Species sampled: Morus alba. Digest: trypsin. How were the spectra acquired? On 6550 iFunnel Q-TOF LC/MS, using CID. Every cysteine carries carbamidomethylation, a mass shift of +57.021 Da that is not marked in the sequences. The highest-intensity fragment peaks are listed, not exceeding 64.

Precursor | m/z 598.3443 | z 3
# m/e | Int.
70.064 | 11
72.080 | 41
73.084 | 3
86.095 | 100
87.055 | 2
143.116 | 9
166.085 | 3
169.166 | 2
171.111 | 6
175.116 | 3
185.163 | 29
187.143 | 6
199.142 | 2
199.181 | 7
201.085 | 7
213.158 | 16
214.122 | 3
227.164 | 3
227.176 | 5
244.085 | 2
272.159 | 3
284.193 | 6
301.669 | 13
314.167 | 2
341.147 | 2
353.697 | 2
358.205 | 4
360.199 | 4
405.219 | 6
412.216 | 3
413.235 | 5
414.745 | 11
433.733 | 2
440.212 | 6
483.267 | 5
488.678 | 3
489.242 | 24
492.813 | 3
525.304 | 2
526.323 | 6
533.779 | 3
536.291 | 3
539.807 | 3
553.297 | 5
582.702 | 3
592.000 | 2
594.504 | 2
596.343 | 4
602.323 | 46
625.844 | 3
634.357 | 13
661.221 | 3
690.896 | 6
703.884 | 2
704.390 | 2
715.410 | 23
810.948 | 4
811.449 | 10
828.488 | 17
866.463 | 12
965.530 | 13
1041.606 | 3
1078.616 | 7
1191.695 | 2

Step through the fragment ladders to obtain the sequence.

Precursor (3+) at m/z 598.3443: neutral mass 1792.011 Da.

Take water plus a proton (19.018) as the start and read the y series from the C-terminus:
y1 175.116: +156.098 = R
y3 360.199: +185.083 = a mass that would fit A + N, or G + Q
y4 489.242: +129.043 = E
y5 602.323: +113.081 = L/I
y6 715.410: +113.087 = L/I
y7 828.488: +113.078 = L/I
y? 1041.606: +213.118 = a mass that would fit G + R, or N + V
From the last y ion up to MH+: 751.41 = a gap of unknown composition

b series, N-terminal end first, starting from the mass of a proton (1.007):
b2 213.158: +212.151 = a mass that would fit L/I + V
b3 284.193: +71.035 = A
b4 413.235: +129.042 = E
b5 526.323: +113.088 = L/I
b? 866.463: +340.140 = a gap of unknown composition
b? 965.530: +99.067 = V
b? 1078.616: +113.086 = L/I
b? 1191.695: +113.079 = L/I

Between the cleavages of b 526.323 and y 1041.606, by the precursor mass: 226.10 = a mass that would fit E + P
Between the cleavages of b 866.463 and y 1041.606, by the precursor mass: 114.04 = maybe N, or G + G

Partial sequence: [212.151 Da]AEL[226.10 Da][114.04 Da]VLLLE[185.083 Da]R. L is written for L/I.

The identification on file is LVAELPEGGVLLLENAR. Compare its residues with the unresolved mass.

212.151 Da is LV, whose residues add up to 212.152.
226.10 Da is PE, whose residues add up to 226.095.
114.04 Da is GG, whose residues add up to 114.043.
185.083 Da is NA, whose residues add up to 185.080.
Whole peptide: calculated 1792.009 Da, measured 1792.011.

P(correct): 99%
Fragment ions:
175.116 → y1
360.199 → y3
489.242 → y4
602.323 → y5
301.669 → y5^2
715.410 → y6
358.205 → y6^2
828.488 → y7
414.745 → y7^2
1041.606 → y10
634.357 → y12^2
690.896 → y13^2
213.158 → b2
284.193 → b3
413.235 → b4
526.323 → b5
866.463 → b9
965.530 → b10
1078.616 → b11
1191.695 → b12
625.844 → y12-NH3^2
185.163 → a2
171.111 → int. VA
199.181 → int. LL-CO
201.085 → int. AE
227.176 → int. LL
341.147 → int. PEGG
440.212 → int. PEGGV
553.297 → int. PEGGVL
70.064 → immonium P
72.080 → immonium V
86.095 → immonium L/I
87.055 → immonium N
73.084 → immonium V+i